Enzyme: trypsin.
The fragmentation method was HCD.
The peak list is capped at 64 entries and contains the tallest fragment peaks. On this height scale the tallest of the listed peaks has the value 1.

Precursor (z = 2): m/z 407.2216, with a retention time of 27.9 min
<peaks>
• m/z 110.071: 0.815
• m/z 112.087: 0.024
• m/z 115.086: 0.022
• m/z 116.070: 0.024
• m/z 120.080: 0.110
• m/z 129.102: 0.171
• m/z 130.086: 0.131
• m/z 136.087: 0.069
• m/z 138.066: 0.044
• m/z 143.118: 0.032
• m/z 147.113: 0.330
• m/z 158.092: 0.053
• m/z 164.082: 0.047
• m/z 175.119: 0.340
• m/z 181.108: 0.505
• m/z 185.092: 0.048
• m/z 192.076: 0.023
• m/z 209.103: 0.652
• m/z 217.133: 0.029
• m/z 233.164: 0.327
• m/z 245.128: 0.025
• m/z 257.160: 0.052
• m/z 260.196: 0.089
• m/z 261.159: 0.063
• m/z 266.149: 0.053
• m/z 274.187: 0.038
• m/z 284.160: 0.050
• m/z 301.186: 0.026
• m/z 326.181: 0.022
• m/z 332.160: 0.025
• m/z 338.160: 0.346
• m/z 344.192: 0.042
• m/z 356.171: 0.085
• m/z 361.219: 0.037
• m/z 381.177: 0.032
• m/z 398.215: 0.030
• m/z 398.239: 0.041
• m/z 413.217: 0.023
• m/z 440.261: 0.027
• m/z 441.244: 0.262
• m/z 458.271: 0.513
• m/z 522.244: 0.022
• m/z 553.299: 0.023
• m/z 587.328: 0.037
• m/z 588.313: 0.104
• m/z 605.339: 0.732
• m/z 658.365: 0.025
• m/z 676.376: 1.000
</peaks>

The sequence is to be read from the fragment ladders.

The precursor ion (m/z 407.2216, charge 2+) has a neutral mass of 812.429 Da.

Take water plus a proton (19.018) as the start and read the y series from the C-terminus:
y1 175.119: +156.101 = R
y2 274.187: +99.068 = V
y3 361.219: +87.032 = S
y4 458.271: +97.052 = P
y5 605.339: +147.068 = F
y6 676.376: +71.037 = A
The whole peptide (MH+) lies 137.06 above the last y ion, matching H

Stepping through the b ions from the N-terminus, beginning from a proton (1.007):
b2 209.103: +208.096 = perhaps A + H (order unknown)
b3 356.171: +147.068 = F

Record: peptide HAFPSVR, matched; mass 812.429 Da, calculated.

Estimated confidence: firm
Peak labels:
110.071	imm H
112.087	imm R-NH3
120.080	imm F
158.092	y1-NH3
175.119	y1
181.108	a2
185.092	internal-PS
209.103	b2
217.133	internal-FP-CO
245.128	internal-FP
257.160	y2-NH3
266.149	internal-PSV-H2O
274.187	y2
284.160	internal-PSV
332.160	internal-FPS
338.160	b3-H2O
344.192	y3-NH3
356.171	b3
361.219	y3
398.215	prec-H2O^2+
440.261	y4-H2O
441.244	y4-NH3
458.271	y4
522.244	b5-H2O
587.328	y5-H2O
588.313	y5-NH3
605.339	y5
658.365	y6-H2O
676.376	y6